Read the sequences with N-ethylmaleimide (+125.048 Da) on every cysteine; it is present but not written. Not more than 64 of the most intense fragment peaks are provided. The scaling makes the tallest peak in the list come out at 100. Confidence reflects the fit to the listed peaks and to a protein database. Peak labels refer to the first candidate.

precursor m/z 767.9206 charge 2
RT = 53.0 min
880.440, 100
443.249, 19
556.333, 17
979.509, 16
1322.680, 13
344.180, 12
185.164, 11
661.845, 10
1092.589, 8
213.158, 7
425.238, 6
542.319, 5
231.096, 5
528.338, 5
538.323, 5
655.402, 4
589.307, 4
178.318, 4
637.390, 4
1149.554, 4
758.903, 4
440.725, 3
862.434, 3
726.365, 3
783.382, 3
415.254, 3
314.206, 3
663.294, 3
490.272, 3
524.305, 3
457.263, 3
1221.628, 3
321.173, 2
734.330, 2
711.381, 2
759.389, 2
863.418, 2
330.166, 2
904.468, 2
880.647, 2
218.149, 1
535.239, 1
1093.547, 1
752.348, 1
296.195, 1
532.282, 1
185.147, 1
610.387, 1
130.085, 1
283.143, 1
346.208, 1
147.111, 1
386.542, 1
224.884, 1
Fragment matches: {"y1": 147.11, "y2": 218.15, "y3": 346.21, "y4": 532.28, "y5": 589.31, "y6": 726.37, "y7": 783.38, "y8": 880.44, "y8++": 440.73, "y9": 979.51, "y10": 1092.59, "y11": 1221.63, "y12": 1322.68, "y12++": 661.85, "y13++": 711.38, "b2": 213.16, "b3": 314.21, "b4": 443.25, "b5": 556.33, "b6": 655.40, "y1-NH3": 130.09, "y8-NH3": 863.42, "b3-H2O": 296.20, "b4-H2O": 425.24, "b5-H2O": 538.32, "b6-H2O": 637.39, "a2": 185.16, "a4": 415.25, "a5": 528.34, "int. TE": 231.10, "int. VTE": 330.17, "int. TEL": 344.18, "int. PGHGW": 535.24, "int. PGHGWQ": 663.29}
Proposed peptide: IVTELVPGHGWQAK [0.99]
PTMs: none
Formula: C71H111N19O19
Error: -2.4 ppm
Matched intensity: 86%
Bonds covered: 13 of 13
Taxon: Rhodotorula toruloides
Observed mass: 1533.827 Da
Order taken from the database: none

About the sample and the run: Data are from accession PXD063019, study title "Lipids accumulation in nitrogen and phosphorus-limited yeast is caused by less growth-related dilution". Species listed for the study: Yarrowia lipolytica and Rhodotorula toruloides. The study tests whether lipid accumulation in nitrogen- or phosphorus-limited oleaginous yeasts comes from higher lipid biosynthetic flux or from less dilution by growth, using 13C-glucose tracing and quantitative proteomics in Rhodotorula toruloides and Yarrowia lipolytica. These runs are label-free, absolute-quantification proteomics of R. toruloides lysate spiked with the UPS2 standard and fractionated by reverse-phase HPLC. The sample: strain: IFO0880; material: cells; method: label-free data-dependent acquisition, Orbitrap Fusion Lumos. Digested with trypsin. MS/MS fragmentation: HCD.